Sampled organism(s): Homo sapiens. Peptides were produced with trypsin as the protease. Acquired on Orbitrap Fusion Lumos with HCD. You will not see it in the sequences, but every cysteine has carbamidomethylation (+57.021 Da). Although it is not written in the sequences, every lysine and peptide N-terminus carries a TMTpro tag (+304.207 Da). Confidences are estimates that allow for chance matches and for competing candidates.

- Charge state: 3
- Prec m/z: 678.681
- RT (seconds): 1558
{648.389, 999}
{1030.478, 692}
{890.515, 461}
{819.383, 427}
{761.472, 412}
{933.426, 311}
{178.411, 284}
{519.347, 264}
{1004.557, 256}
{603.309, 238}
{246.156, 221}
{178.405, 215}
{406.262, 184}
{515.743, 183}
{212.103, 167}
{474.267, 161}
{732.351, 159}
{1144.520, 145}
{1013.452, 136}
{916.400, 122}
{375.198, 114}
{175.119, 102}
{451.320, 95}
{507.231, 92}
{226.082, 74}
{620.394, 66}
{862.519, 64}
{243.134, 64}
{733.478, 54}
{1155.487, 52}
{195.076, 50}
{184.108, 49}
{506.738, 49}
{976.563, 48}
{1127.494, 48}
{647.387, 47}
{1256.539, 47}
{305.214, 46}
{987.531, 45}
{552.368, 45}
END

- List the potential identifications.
  1. TIELENPNSEEVEAR: 0.99

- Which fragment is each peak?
  175.119 = y(1), 246.156 = y(2), 375.198 = y(3), 474.267 = y(4), 603.309 = y(5), 732.351 = y(6), 819.383 = y(7), 933.426 = y(8), 1030.478 = y(9), 515.743 = y(9)++, 1144.520 = y(10), 406.262 = b(1), 519.347 = b(2), 648.389 = b(3), 761.472 = b(4), 890.515 = b(5), 1004.557 = b(6), 916.400 = y(8)-NH3, 1013.452 = y(9)-NH3, 506.738 = y(9)-H2O++, 507.231 = y(9)-NH3++, 1127.494 = y(10)-NH3, 1256.539 = y(11)-NH3, 987.531 = b(6)-NH3, 620.394 = a(3), 733.478 = a(4), 862.519 = a(5), 976.563 = a(6), 184.108 = internal NP-CO, 212.103 = internal NP, 243.134 = internal IE, 305.214 = whole tag

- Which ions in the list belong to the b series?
  b1, b2, b3, b4, b5 and b6.

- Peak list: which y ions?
  y1, y2, y3, y4, y5, y6, y7, y8, y9 and y10.

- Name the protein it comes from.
  Centrosomal protein of 170 kDa (CEP170, Q5SW79), residues 503 to 517.

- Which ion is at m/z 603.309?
  For m/z 603.309, the assignment is y(5): the last 5 residues (EVEAR), charge 1+.